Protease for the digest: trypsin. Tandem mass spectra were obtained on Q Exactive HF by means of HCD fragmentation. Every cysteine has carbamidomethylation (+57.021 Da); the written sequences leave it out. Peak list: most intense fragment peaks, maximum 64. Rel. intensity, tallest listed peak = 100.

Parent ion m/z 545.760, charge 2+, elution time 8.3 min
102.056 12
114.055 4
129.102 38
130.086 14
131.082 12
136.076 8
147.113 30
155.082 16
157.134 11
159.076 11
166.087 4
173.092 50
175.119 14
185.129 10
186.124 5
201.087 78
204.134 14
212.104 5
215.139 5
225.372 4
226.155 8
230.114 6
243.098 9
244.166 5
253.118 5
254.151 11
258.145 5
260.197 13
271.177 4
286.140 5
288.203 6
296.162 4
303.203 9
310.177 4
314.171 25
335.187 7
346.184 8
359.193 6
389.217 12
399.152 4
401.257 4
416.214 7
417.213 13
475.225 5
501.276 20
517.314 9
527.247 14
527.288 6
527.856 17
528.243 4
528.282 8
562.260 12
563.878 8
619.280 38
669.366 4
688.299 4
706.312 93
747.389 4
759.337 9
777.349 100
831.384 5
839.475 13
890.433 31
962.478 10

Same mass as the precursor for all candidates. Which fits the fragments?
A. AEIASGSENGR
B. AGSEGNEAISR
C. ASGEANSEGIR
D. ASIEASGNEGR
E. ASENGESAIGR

A, that is, AEIASGSENGR. The counts of b and y ions that match are 10 for A, 1 for B, 3 for C, 4 for D and 2 for E.

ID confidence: almost certain
Interpreted peaks:
102.056	immonium E
131.082	int. AS-CO
157.134	int. IA-CO
159.076	int. AS
173.092	a2
175.119	y1
185.129	int. IA
201.087	b2
296.162	b3-H2O
314.171	b3
346.184	y3
475.225	y4
562.260	y5
619.280	y6
688.299	y7-H2O
706.312	y7
759.337	y8-H2O
777.349	y8
890.433	y9